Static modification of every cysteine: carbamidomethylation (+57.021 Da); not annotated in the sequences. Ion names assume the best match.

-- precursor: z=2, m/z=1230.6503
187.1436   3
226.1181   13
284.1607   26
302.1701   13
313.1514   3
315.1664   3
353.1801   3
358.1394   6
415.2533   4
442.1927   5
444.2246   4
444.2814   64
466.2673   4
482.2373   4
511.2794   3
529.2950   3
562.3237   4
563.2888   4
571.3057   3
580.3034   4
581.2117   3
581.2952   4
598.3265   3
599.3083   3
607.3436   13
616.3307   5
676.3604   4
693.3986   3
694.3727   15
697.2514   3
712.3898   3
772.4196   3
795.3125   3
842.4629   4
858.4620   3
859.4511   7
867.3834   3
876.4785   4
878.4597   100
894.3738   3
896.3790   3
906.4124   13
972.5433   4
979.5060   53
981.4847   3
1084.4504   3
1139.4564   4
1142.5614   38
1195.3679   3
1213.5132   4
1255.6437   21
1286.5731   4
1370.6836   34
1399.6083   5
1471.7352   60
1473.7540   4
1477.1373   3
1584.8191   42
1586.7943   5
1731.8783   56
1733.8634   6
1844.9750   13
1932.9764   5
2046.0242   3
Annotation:
- 444.2814: y4
- 607.3436: y5 +Y
- 694.3727: y6 +S
- 878.4597: y8 +PS
- 979.5060: y9 +T
- 1142.5614: y10 +Y
- 1255.6437: y11 +L
- 1370.6836: y12 +D
- 1471.7352: y13 +T
- 1584.8191: y14 +L
- 1731.8783: y15 +F
- 1844.9750: y16 +L
- 2046.0242: y18 +NS
- 302.1701: b3 +STL
- 415.2533: b4 +L
- 529.2950: b5 +N
- 616.3307: b6 +S
- 876.4785: b8 +LF
- 676.3604: y6-H2O
- 284.1607: b3-H2O
- 511.2794: b5-H2O
- 598.3265: b6-H2O
- 599.3083: b6-NH3
- 712.3898: b7-NH3
- 858.4620: b8-H2O
- 859.4511: b8-NH3
- 972.5433: b9-NH3
- 315.1664: internal LNS
Possible sequences:
  STLLNSLFLTDLYTPSSYPSIK [99%]
Modified residues: none
Elemental formula: C114H178N24O36
Calculated monoisotopic mass: 2459.2836 Da
From protein: Septin (NEMVEDRAFT_v1g172695, A7SP25)
Location: 38-59
Protein's organism: Nematostella vectensis
Measured neutral mass: 2459.286 Da

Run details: The sample originates from Nematostella vectensis. Cleavage enzyme: trypsin. Run on Q Exactive. Multiply charged fragments may be listed at their singly charged m/z, since the data were charge-deconvoluted.